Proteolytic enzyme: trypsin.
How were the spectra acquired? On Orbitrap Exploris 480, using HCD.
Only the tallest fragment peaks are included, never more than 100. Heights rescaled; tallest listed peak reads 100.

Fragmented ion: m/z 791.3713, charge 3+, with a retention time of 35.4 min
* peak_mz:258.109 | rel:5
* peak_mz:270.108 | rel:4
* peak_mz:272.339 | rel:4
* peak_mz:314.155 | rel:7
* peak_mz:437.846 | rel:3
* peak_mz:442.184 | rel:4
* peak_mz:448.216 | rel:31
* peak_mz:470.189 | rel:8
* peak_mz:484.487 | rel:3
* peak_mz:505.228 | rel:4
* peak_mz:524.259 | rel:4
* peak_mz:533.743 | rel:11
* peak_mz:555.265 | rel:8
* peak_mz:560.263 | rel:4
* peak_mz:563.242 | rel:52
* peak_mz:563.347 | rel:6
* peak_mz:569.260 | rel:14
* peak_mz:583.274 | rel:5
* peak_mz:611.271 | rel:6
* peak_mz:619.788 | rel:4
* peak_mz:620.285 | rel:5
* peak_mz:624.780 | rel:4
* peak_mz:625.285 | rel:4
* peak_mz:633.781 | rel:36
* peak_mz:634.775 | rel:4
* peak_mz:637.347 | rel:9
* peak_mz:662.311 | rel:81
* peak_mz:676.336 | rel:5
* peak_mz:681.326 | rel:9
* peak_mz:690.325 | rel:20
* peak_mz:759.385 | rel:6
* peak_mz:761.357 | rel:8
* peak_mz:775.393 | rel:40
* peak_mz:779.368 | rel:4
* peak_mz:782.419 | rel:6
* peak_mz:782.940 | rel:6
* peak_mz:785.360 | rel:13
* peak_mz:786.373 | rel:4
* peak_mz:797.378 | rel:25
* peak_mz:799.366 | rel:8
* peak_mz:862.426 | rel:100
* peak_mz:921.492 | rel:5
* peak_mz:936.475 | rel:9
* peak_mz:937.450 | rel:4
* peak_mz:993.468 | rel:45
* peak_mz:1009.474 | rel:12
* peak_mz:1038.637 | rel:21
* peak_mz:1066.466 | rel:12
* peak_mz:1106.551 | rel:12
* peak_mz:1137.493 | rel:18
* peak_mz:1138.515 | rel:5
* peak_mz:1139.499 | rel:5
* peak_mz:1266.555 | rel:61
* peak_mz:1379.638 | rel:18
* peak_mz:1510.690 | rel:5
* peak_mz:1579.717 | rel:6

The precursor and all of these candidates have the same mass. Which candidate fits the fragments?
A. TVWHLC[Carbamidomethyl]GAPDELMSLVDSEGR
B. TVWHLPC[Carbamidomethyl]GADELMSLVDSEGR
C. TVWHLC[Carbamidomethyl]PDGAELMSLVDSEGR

C (TVWHLC[Carbamidomethyl]PDGAELMSLVDSEGR).

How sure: confident, 99%
Annotation: [(862.426, "y8"), (662.311, "y6"), (1266.555, "b11"), (563.242, "y5"), (993.468, "y9"), (775.393, "y7"), (633.781, "b11²⁺"), (448.216, "y4"), (797.378, "b6"), (690.325, "b12²⁺"), (1379.638, "b12"), (569.260, "b10²⁺"), (785.360, "parent-H2O³⁺"), (1106.551, "y10"), (1066.466, "b9"), (533.743, "b9²⁺"), (637.347, "b5"), (681.326, "b12-H2O²⁺"), (470.189, "int. PDGAE"), (799.366, "b14²⁺"), (1579.717, "b14-H2O"), (1510.690, "b13"), (258.109, "int. GAE"), (583.274, "int. PDGAEL"), (625.285, "b11-H2O²⁺ M+1"), (270.108, "int. PDG"), (779.368, "b6-H2O"), (524.259, "b4"), (505.228, "b8²⁺"), (624.780, "b11-H2O²⁺"), (560.263, "b10-H2O²⁺")]